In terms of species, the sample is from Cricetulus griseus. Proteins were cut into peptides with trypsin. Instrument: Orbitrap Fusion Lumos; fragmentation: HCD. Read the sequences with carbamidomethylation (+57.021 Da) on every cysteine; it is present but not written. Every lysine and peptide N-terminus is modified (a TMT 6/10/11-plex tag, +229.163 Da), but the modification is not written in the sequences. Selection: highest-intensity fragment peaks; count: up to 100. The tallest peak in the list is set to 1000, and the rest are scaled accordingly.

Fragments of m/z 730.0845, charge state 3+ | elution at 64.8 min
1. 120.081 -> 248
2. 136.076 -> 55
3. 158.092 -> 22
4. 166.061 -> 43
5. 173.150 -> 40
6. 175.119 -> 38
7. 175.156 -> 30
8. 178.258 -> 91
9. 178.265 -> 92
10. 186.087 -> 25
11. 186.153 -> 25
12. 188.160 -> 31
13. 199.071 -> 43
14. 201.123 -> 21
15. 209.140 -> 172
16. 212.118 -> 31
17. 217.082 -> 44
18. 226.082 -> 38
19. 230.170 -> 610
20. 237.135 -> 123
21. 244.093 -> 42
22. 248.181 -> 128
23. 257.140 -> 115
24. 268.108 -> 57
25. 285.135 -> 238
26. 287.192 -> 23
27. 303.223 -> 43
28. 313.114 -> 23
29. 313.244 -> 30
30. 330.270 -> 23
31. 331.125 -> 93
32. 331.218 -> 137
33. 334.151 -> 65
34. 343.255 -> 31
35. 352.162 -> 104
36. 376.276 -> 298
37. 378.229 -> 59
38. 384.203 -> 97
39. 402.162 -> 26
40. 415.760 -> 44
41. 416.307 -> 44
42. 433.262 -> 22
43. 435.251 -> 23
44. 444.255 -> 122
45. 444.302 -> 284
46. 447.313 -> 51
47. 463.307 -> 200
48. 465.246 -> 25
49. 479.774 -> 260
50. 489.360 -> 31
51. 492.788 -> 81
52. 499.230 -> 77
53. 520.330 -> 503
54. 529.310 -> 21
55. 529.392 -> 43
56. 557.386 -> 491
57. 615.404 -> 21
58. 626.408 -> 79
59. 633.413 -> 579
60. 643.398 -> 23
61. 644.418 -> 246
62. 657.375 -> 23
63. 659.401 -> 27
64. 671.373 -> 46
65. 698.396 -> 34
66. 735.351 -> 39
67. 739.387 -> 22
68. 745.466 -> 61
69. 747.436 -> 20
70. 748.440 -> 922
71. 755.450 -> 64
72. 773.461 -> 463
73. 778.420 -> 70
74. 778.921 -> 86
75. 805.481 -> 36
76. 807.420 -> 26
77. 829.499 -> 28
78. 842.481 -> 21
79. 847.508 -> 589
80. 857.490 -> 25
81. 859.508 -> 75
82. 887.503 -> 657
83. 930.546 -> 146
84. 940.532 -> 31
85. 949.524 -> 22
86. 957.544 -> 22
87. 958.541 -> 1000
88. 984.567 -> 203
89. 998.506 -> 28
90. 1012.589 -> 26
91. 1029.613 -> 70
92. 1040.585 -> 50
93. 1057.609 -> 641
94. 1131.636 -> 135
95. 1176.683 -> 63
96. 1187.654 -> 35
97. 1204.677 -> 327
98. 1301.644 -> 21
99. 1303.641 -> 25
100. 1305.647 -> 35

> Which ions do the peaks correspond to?
mz,ion
376.276,y1 +K
463.307,y2 +S
520.330,y3 +G
633.413,y4 +L
748.440,y5 +D
847.508,y6 +V
984.567,y7 +H
492.788,y7++
1131.636,y8 +F
331.218,b1 +T
444.302,b2 +L
557.386,b3 +I
644.418,b4 +S
773.461,b5 +E
887.503,b6 +N
958.541,b7 +A
1057.609,b8 +V
1204.677,b9 +F
671.373,b10++ +H
778.420,b12++ +VD
615.404,y4-H2O
829.499,y6-H2O
807.420,y13-H2O++
626.408,b4-H2O
755.450,b5-H2O
940.532,b7-H2O
1040.585,b8-NH3
1187.654,b9-NH3
303.223,a1
416.307,a2
529.392,a3
745.466,a5
859.508,a6
930.546,a7
1029.613,a8
1176.683,a9
158.092,internal NA-CO
186.087,internal NA
199.071,internal SE-H2O
201.123,internal IS
209.140,internal HV-CO
217.082,internal SE
226.082,internal EN-H2O
237.135,internal HV
244.093,internal EN
257.140,internal FH-CO
285.135,internal FH
313.114,internal SEN-H2O
331.125,internal SEN
352.162,internal HVD
384.203,internal VFH
402.162,internal SENA
465.246,internal HVDL
499.230,internal FHVD
120.081,imm. F
230.170,cleaved tag
778.921,b12++ iso1

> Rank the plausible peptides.
1. TLISENAVFHVDLGSK: 0.99

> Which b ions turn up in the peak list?
b1, b2, b3, b4, b5, b6, b7, b8, b9, b10 and b12.